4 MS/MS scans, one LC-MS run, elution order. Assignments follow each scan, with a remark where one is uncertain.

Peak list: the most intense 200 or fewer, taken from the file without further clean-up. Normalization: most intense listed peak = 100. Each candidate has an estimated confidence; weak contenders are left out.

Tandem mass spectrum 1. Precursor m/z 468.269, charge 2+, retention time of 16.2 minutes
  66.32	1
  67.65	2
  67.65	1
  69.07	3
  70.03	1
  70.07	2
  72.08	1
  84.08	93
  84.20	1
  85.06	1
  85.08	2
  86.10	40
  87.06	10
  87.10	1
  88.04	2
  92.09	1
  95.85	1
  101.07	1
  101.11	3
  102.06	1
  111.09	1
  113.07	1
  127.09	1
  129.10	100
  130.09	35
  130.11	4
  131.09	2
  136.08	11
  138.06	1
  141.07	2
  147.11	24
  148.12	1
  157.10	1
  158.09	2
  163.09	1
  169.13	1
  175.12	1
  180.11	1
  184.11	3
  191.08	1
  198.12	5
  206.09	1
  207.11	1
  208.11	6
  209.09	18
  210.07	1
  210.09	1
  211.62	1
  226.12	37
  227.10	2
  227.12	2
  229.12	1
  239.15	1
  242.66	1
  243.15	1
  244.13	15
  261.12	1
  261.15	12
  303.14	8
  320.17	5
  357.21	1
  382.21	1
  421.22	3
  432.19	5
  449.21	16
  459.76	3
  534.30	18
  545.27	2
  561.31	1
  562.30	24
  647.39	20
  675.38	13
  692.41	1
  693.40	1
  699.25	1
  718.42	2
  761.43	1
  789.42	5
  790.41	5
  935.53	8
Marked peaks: 84.08 is immonium K-NH3 | 85.08 is immonium K-NH3 13C | 86.10 is immonium L/I | 87.06 is immonium N | 87.10 is immonium L/I 13C | 101.11 is immonium K | 102.06 is immonium E | 129.10 is y1-H2O | 130.09 is y1-NH3 | 130.11 is y1-H2O 13C | 131.09 is y1-NH3 13C | 136.08 is immonium Y | 147.11 is y1 | 148.12 is y1 13C | 243.15 is y2-H2O | 244.13 is y2-NH3 | 261.15 is y2 | 303.14 is b2-NH3 | 320.17 is b2 | 357.21 is y3-NH3 | 421.22 is a3 | 432.19 is b3-NH3 | 449.21 is b3 | 459.76 is parent-NH3++ | 534.30 is a4 | 545.27 is b4-NH3 | 562.30 is b4 | 647.39 is a5 | 675.38 is b5 | 761.43 is a6 | 789.42 is b6 | 935.53 is parent
Sequences that fit:
#1 YRELINK - likely
Measured neutral mass: 934.523 Da

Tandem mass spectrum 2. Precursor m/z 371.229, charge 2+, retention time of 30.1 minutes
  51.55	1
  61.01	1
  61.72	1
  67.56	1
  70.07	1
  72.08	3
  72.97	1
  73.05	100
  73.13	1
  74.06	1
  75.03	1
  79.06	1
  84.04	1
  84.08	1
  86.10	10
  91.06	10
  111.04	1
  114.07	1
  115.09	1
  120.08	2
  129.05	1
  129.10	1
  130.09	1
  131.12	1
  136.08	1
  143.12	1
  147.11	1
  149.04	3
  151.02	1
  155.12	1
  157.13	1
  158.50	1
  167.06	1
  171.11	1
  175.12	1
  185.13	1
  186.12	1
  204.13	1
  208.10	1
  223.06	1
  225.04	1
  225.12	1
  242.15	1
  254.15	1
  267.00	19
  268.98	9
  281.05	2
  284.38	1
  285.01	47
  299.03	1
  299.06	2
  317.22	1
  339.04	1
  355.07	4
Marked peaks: 70.07 is immonium P | 72.08 is immonium V | 84.08 is immonium K-NH3 | 86.10 is immonium L/I | 129.10 is y1-H2O | 130.09 is y1-NH3 | 147.11 is y1 | 186.12 is y2-H2O | 204.13 is y2 | 317.22 is y3
Sequences that fit:
#1 DIPVIGK - long shot
Measured neutral mass: 740.443 Da

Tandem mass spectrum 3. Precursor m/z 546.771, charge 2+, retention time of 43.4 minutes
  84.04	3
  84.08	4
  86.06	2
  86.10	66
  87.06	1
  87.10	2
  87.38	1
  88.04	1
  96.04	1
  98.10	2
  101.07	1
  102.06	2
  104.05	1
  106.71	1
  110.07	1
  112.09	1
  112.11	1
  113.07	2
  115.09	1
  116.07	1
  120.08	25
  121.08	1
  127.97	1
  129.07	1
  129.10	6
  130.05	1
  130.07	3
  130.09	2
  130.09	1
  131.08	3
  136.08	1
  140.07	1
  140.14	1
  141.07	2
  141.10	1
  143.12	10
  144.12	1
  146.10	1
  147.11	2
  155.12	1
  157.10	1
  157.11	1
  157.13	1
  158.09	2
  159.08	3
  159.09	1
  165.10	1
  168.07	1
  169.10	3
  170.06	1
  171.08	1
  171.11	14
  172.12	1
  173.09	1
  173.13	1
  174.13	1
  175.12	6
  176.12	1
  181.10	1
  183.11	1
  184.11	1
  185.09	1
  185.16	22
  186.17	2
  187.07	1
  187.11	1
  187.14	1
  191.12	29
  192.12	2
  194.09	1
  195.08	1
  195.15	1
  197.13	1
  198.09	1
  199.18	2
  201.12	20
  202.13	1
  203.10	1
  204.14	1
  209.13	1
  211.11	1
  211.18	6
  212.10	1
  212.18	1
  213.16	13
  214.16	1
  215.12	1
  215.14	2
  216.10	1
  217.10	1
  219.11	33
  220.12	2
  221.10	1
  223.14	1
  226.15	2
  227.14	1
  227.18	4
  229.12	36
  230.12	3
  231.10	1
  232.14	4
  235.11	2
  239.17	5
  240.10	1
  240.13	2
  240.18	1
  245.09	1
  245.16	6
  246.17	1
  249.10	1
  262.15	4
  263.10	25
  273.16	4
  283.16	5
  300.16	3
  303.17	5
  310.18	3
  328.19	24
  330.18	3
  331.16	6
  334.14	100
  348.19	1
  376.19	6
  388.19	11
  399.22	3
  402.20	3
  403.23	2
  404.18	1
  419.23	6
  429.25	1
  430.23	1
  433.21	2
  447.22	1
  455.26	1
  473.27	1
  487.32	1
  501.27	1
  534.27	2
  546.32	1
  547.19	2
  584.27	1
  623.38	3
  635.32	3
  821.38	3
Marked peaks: 84.04 is immonium E-H2O | 86.10 is immonium L/I | 87.10 is immonium L/I 13C | 88.04 is immonium D | 102.06 is immonium E | 104.05 is immonium M | 112.09 is immonium R-NH3 | 131.08 is a2 | 141.07 is b2-H2O | 157.11 is y1-H2O | 158.09 is y1-NH3 | 159.08 is b2 | 175.12 is y1 | 176.12 is y1 13C | 403.23 is y3 | 534.27 is y4 | 635.32 is y5 | 821.38 is y7
Sequences that fit:
#1 GTLGETMLDR - likely
Measured neutral mass: 1091.527 Da

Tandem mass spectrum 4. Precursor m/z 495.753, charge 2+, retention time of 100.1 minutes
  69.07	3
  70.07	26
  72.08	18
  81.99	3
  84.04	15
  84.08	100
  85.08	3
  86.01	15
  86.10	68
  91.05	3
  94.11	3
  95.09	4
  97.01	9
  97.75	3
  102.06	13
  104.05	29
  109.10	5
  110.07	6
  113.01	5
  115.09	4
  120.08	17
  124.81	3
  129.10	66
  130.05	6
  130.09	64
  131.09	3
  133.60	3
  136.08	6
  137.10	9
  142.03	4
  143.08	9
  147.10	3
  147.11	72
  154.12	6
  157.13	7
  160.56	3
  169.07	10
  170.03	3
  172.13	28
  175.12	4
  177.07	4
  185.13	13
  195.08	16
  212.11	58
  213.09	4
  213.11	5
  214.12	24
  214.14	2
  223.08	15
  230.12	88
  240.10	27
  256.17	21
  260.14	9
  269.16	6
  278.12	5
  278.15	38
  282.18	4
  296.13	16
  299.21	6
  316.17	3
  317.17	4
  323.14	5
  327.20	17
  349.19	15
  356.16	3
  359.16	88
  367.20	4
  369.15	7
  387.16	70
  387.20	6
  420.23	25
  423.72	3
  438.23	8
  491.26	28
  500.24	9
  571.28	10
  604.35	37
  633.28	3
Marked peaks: none made
Sequences that fit: no peptide assigned
Measured neutral mass: 989.491 Da

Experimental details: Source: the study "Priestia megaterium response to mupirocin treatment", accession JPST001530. The sample was prepared from Priestia megaterium NBRC 15308 = ATCC 14581. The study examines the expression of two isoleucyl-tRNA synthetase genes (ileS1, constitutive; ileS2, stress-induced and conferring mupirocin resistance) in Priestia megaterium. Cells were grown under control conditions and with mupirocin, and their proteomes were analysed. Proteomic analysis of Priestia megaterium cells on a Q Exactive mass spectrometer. The sample: strain: NBRC 15308 (ATCC 14581). The digest was prepared with trypsin. Instrument for these spectra: Q Exactive.